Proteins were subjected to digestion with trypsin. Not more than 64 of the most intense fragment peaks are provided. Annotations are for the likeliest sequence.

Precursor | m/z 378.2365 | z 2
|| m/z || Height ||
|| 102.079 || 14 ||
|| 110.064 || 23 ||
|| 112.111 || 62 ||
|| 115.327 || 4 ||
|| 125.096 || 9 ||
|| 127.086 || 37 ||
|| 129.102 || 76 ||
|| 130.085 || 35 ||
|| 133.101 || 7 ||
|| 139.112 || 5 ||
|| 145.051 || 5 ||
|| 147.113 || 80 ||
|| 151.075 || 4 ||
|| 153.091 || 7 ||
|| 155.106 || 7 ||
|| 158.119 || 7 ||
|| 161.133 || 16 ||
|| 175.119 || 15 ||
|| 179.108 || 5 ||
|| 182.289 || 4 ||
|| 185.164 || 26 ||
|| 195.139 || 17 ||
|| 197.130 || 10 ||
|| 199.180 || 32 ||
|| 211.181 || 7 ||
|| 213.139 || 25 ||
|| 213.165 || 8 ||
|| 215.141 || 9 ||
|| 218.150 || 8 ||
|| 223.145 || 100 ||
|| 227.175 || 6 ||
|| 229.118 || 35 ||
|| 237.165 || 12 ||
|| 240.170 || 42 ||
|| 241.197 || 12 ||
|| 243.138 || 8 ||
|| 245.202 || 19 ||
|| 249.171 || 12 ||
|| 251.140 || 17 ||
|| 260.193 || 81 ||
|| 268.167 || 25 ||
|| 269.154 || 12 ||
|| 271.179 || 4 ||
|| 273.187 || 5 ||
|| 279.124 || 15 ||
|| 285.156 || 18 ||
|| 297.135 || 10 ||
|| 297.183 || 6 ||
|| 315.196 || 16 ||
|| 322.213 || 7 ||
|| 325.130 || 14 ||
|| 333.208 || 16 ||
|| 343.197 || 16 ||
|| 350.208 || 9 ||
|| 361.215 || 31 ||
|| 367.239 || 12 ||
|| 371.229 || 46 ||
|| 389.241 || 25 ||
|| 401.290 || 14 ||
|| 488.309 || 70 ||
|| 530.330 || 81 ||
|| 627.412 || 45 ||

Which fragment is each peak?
{"y1 +K": 147.113, "y3 +EL": 389.241, "y4 +V": 488.309, "b2 +PV": 197.130, "b3 +A": 268.167, "b4 +V": 367.239, "y1-18": 129.102, "y1-17": 130.085, "y3-18": 371.229, "a3": 240.170}

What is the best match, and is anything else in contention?
  PVAVELK | 0.95

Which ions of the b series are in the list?
b2, b3 and b4.

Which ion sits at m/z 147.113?
It is y1 at m/z 147.113: the last residue (K), charge 1+.

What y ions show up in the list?
y1, y3 and y4.

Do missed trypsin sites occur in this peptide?
No missed sites.